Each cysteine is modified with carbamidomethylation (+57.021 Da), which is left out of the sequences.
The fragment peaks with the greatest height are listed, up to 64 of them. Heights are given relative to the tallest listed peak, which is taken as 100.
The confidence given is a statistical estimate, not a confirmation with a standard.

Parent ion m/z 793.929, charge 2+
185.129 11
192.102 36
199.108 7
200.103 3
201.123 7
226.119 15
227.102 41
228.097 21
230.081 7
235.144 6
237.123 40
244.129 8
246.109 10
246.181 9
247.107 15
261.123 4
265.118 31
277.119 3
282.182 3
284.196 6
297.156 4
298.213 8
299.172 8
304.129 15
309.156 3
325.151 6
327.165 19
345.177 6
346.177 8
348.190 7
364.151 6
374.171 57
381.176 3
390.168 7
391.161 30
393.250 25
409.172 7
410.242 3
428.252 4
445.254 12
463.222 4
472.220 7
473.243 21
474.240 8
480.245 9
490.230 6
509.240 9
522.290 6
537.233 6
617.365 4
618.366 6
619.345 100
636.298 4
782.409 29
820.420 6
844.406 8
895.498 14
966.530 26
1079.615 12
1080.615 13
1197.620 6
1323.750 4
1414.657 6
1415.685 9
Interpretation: YTGSVIALYPEFVK, very strong, 99%
Calculated mass: 1585.8392 Da
Matched intensity: 73%
Backbone bonds with an ion: 10 of 13
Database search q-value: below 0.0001
Species: Leishmania mexicana
Order taken from the database: Y1-T2, G3-S4, V13-K14
Fragment annotation: y(5) at 619.345, PEF internal at 374.171, PE internal at 227.102, a(2) at 237.123, b(2) at 265.118, b(4)-H2O at 391.161, y(6) at 782.409, y(8) at 966.530, y(3) at 393.250, TGS-H2O internal at 228.097, PEFV internal at 473.243, GSV-H2O internal at 226.119, b(3)-H2O at 304.129, b(2)-H2O at 247.107, y(7) at 895.498, y(9) isotope at 1080.615, y(9) at 1079.615, IA internal at 185.129, TGS internal at 246.109, y(2) at 246.181, IAL internal at 298.213, GSV internal at 244.129, b(4) at 409.172, PE-CO internal at 199.108, YPE internal at 390.168, ALY internal at 348.190, b(5)-H2O at 490.230, YPEF internal at 537.233, TGSV internal at 345.177, y(4) at 522.290, VIA internal at 284.196, YP internal at 261.123, EF internal at 277.119, a(4) at 381.176

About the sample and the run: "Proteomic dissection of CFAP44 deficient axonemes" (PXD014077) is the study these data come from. In terms of species, the sample is from Leishmania mexicana MHOM/GT/2001/U1103. Proteins were digested with trypsin. The instrument was Q Exactive, and the fragmentation method was HCD.